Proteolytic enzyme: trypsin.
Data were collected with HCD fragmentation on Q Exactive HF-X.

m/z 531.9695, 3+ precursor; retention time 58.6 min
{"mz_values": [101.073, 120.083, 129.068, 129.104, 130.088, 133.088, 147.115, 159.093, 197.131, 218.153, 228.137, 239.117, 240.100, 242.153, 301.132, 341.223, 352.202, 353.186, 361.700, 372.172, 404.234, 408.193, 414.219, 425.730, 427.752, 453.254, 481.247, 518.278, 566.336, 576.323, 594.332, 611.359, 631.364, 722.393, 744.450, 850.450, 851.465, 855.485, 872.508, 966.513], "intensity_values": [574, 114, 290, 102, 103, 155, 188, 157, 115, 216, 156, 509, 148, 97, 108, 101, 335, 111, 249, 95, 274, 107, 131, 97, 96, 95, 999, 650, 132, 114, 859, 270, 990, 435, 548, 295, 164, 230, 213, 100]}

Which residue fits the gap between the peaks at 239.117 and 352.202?
The separation is 113.085, consistent with leucine or isoleucine (L/I) at residue mass 113.084.

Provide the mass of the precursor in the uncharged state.
Evaluating 3 × (m/z − 1.00728) gives 1592.887 Da.

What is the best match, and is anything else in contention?
THLELQQLLNWAK (prob. 99%)

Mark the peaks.
101.073 (imm. Q), 129.104 (y1-H2O), 130.088 (y1-NH3), 147.115 (y1), 159.093 (imm. W), 218.153 (y2), 228.137 (int LN), 239.117 (b2), 242.153 (int LQ), 301.132 (int NW), 341.223 (int LLN), 352.202 (b3), 353.186 (b6-NH3²⁺), 361.700 (b6²⁺), 372.172 (int NWA), 404.234 (y3), 414.219 (int LNW), 425.730 (b7²⁺), 453.254 (a4), 481.247 (b4), 518.278 (y4), 566.336 (a5), 576.323 (b5-H2O), 594.332 (b5), 631.364 (y5), 722.393 (b6), 744.450 (y6), 850.450 (b7), 855.485 (y7-NH3), 872.508 (y7)

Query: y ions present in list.
y1, y2, y3, y4, y5, y6 and y7.